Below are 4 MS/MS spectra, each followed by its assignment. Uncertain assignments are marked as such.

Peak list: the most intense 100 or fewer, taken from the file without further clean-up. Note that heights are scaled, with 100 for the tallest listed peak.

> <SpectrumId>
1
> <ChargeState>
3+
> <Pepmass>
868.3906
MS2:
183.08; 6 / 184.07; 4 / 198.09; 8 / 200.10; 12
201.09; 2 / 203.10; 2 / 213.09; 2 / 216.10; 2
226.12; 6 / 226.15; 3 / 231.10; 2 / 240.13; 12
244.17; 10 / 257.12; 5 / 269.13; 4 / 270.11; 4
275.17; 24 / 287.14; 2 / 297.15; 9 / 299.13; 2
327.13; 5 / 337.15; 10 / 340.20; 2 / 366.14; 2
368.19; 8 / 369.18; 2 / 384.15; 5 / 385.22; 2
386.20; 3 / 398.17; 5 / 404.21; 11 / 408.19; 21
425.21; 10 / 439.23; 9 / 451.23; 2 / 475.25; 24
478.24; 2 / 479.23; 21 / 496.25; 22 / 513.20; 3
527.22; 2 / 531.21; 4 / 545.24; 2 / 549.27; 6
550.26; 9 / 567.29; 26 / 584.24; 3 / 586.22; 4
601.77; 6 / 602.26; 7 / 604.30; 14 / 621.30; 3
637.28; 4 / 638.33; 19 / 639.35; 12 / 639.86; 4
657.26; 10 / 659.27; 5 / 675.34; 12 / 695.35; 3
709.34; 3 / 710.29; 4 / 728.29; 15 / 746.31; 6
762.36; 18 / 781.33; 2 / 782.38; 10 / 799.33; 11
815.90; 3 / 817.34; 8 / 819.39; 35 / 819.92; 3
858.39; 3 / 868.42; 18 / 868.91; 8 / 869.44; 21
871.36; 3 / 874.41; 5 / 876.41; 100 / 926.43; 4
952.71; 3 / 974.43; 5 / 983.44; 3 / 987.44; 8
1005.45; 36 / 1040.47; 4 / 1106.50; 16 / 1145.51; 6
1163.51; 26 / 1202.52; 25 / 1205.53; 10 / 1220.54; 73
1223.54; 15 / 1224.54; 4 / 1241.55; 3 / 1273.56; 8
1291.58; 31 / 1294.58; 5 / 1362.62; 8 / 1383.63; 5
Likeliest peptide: not identified
Measured neutral mass: 2602.150 Da

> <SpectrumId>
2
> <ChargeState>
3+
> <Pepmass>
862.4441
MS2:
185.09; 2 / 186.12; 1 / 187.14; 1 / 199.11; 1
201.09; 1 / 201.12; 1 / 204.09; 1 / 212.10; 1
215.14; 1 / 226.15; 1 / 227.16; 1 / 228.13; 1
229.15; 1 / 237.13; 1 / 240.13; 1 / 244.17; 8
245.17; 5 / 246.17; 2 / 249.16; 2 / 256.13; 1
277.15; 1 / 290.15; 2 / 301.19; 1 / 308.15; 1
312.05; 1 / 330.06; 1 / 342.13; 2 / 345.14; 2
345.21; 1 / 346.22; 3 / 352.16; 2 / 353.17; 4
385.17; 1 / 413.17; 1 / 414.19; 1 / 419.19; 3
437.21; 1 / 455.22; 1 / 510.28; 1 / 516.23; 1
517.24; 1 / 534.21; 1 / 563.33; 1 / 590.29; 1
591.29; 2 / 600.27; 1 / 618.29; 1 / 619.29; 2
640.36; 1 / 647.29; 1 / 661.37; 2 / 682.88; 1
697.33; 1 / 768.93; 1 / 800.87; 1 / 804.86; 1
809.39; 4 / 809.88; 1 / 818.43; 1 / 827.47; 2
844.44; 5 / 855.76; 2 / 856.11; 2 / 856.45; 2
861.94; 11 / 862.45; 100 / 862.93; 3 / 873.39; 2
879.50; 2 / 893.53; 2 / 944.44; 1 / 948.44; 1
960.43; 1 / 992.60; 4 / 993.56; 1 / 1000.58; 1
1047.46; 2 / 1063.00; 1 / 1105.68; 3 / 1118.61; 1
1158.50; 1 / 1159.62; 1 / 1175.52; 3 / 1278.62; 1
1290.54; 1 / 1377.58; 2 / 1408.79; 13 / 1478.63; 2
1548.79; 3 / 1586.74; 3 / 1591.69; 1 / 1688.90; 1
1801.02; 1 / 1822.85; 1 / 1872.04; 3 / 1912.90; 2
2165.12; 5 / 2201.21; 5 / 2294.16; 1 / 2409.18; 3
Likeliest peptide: RRPTPATLVLTSDQSSPEIDEDR picked at isotope +2 - secure, 99%
Monoisotopic mass: 2582.2936 Da | Measured neutral mass: 2584.310 Da (M+2 peak)
Peak labels: 1408.79 b13; 2165.12 b20; 992.60 b9; 1175.52 y10; 1105.68 b10; 2409.18 b22; 419.19 y3; 873.39 y7; 1047.46 y9; 1478.63 y13; 893.53 b8; 290.15 y2; 1377.58 y12; 855.76 p-H2O^3; 960.43 y8; 2294.16 b21; 1591.69 y14; 647.29 y5; 768.93 b14^2; 1158.50 y10-NH3; 944.44 y17-NH3^2; 437.21 y7^2; 534.21 y4; 1290.54 y11

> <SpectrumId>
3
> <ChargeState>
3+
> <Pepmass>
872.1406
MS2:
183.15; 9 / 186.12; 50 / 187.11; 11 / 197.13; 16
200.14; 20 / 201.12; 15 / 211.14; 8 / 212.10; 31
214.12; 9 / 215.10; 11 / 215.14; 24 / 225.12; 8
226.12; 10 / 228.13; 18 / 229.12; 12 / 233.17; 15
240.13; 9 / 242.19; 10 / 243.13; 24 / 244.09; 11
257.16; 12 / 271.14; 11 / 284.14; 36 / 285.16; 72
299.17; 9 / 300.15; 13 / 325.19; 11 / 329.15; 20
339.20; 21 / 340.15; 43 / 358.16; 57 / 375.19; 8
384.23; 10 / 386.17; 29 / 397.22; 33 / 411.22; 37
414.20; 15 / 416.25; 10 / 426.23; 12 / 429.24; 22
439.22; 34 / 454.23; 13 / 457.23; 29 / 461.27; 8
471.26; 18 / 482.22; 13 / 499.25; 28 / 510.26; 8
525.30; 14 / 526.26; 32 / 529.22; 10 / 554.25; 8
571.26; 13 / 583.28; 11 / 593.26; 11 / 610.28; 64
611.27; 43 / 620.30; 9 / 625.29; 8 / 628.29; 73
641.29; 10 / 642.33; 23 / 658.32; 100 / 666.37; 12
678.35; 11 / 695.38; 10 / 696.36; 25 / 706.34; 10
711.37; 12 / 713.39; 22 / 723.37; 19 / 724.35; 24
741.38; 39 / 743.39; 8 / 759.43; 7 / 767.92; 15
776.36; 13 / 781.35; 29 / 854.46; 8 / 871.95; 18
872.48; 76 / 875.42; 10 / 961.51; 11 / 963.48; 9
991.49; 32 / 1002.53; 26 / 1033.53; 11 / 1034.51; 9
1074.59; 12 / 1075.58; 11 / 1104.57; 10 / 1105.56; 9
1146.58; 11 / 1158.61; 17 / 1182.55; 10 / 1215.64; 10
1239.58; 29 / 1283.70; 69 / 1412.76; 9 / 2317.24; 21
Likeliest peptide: (cam)-KISELDAFLKEPALNEANLSNLK - outside chance, 25% / K(cam)ISELDAFLKEPALNEANLSNLK - outside chance, 10% / anything else - favoured, 65%
The fragments leave the site open.
Measured neutral mass: 2613.400 Da
Peak labels, assuming the first: 1283.70 y12; 186.12 b1; 1002.53 y9; 1158.61 y21^2; 666.37 b11^2; 1074.59 b9; 961.51 b8; 242.19 y2-H2O; 1412.76 y13; 461.27 y4; 743.39 b6; 759.43 y7

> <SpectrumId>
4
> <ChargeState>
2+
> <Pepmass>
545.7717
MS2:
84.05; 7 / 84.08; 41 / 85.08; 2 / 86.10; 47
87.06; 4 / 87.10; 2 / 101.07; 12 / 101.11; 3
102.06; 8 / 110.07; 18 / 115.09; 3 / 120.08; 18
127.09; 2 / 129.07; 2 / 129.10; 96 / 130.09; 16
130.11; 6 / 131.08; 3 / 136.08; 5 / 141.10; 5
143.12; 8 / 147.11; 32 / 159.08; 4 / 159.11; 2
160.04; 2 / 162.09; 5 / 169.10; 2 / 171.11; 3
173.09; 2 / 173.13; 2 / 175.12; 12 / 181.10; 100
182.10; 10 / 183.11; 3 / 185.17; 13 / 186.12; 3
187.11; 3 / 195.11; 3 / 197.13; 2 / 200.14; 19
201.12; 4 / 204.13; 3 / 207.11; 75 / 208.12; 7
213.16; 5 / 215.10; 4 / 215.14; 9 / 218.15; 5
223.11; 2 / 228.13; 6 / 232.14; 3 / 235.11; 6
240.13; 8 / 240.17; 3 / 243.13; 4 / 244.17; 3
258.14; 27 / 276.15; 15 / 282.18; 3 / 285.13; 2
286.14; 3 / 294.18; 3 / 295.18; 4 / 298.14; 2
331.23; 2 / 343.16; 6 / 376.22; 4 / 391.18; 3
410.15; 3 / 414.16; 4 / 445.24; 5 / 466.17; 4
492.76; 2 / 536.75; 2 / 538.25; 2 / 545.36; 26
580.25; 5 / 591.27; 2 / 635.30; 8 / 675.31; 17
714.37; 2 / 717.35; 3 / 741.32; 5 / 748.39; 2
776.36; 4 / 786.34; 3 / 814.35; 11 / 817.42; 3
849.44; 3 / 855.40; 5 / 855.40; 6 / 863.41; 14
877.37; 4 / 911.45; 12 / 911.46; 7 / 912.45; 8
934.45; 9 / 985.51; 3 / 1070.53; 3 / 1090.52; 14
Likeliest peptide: (cam)-VADISGDTQK - probable, 90%
Monoisotopic mass: 1089.5302 Da | Measured neutral mass: 1089.529 Da
Peak labels: 129.10 a1; 86.10 L/I immonium; 84.08 K-NH3 immonium; 147.11 y1; 258.14 y2-NH3; 200.14 a2; 130.09 y1-NH3; 863.41 y8; 101.07 Q immonium; 934.45 y9; 635.30 y6; 84.05 Q-NH3 immonium; 343.16 b3; 130.11 a1 13C; 228.13 b2; 376.22 y3; 101.11 K immonium; 87.10 L/I immonium 13C; 85.08 K-NH3 immonium 13C; 748.39 y7

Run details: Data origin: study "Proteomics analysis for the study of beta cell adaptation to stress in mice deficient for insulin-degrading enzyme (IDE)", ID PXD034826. The sample comes from Mus musculus. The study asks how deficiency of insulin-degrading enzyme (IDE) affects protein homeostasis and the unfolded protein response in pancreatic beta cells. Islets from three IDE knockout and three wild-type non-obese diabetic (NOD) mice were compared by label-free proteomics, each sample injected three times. Proteins were subjected to digestion with trypsin. Instrument used: timsTOF. These are deconvoluted peaks, so an ion of higher charge, the precursor included, can appear at its 1+ m/z.